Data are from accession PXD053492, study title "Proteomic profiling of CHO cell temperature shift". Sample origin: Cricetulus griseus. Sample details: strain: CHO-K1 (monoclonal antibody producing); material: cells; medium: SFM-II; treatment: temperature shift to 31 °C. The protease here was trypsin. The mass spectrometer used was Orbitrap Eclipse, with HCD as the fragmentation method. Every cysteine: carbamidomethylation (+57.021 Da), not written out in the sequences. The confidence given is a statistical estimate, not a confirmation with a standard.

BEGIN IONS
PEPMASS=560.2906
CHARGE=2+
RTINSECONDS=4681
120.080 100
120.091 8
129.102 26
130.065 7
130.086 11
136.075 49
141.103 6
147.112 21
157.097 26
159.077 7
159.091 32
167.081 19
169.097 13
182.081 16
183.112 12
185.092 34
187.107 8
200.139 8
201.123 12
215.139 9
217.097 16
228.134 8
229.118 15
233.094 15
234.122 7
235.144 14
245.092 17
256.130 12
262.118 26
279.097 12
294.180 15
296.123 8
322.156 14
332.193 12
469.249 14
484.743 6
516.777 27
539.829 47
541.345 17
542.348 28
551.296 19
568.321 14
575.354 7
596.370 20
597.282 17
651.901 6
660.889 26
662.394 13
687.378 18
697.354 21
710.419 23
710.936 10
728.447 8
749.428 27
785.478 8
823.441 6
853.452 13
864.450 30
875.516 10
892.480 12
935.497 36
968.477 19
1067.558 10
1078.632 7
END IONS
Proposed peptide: SPADSGFLGLR (99%)
Modified residues: none
Formula: C49H78N14O16
Theoretical neutral mass: 1118.5720 Da
Explained intensity: 31%
Bond coverage: 5 of 10
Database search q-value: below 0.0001
Measured neutral mass: 1118.567 Da
Stretches of unproven order: G6-R11
Labelled peaks: 120.080 is imm. F | 157.097 is a2 | 167.081 is b2-H2O | 185.092 is b2 | 228.134 is a3 | 256.130 is b3 | 516.777 is y10(2+) | 551.296 is precursor-H2O(2+) | 662.394 is y6 | 749.428 is y7 | 864.450 is y8 | 935.497 is y9